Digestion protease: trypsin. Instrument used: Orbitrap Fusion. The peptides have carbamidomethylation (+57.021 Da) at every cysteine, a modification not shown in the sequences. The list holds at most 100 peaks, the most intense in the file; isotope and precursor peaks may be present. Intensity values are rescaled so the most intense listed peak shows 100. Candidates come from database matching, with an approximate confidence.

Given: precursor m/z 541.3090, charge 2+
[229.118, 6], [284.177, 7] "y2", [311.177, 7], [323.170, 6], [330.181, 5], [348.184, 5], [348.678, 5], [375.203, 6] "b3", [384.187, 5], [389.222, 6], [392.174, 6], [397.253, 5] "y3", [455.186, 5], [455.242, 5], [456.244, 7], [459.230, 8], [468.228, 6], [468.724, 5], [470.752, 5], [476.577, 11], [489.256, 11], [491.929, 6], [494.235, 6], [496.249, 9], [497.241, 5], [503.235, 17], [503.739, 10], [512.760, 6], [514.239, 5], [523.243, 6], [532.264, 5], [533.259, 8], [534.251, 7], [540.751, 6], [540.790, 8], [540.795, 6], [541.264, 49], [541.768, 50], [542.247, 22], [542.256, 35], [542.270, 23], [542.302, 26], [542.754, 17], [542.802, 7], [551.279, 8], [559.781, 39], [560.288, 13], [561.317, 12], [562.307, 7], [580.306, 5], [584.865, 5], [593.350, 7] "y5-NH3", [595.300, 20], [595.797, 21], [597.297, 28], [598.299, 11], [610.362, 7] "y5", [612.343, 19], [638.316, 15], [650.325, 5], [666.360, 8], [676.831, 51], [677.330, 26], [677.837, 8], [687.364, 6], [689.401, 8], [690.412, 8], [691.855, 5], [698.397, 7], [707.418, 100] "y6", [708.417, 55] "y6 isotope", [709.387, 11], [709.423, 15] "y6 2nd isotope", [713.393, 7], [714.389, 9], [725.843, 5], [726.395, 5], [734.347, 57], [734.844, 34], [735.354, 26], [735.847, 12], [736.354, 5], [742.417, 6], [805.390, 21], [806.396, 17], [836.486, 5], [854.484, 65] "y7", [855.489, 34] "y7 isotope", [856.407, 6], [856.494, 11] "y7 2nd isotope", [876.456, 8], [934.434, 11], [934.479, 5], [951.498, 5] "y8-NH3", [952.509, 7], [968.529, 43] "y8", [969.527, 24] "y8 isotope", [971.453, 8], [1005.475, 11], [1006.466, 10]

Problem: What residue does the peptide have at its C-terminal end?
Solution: The residue is lysine (K).

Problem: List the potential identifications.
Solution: INFPNVLHK (near certain, 99%)
Another precursor seems to contribute: NENRLPLFHHLDVAATYTPRPDK (5+, m/z 541.68): 514.239: b4, 612.343: y5, 713.393: y6, 876.456: y7